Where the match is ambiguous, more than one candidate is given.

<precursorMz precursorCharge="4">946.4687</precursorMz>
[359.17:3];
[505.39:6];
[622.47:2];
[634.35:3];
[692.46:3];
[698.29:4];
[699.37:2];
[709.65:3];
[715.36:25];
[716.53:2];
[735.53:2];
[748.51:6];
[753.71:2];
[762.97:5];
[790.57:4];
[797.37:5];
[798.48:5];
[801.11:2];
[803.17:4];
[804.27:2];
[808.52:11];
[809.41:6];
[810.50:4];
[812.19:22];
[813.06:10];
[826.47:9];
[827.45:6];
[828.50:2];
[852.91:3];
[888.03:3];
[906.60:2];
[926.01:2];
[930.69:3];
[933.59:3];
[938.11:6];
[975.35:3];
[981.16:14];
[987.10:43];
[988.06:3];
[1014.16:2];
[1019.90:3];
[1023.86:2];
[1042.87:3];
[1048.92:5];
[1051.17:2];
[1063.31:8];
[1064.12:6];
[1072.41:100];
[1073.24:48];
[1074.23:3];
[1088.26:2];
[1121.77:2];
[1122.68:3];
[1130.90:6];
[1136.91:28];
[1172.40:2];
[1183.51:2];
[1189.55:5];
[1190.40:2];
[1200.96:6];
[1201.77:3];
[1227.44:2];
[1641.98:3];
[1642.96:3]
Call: TVGTPIASVPGSTNTGTVPGSEK(+229.16)DSDSM(+15.99)ETEEK(+229.16) (90%)
Modified residues: a TMT 6/10/11-plex tag on K23, oxidation on M28 and a TMT 6/10/11-plex tag on K33 | Molecular formula: C151[13C]8H262N38[15N]2O63S | Monoisotopic mass: 3781.8457 Da | Mass error: -0.0 ppm | Share of listed intensity explained: 34% | Cleavages seen: 6 of 32 | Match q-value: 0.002 | Taxon: Homo sapiens | Neutral mass: 3781.846 Da | Stretches of unproven order: T1-I6, A7-V9, P10-T17, V18-E29, E32-K33
Matched peaks:
505.39 → y2
634.35 → y3
735.53 → y4
1121.77 → y16^2+
1072.41 → y27^3+
826.47 → b9
808.52 → b9-18
812.19 → b18-18^2+
809.41 → b9-18 iso1
827.45 → b9 iso1

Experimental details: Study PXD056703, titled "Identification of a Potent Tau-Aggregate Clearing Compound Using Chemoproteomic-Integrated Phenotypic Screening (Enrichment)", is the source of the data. The sample was sourced from Homo sapiens. Proteins were digested with trypsin. The spectra come from Orbitrap Fusion Lumos, and fragmentation was by CID. Fragment tolerance: 0.5 m/z.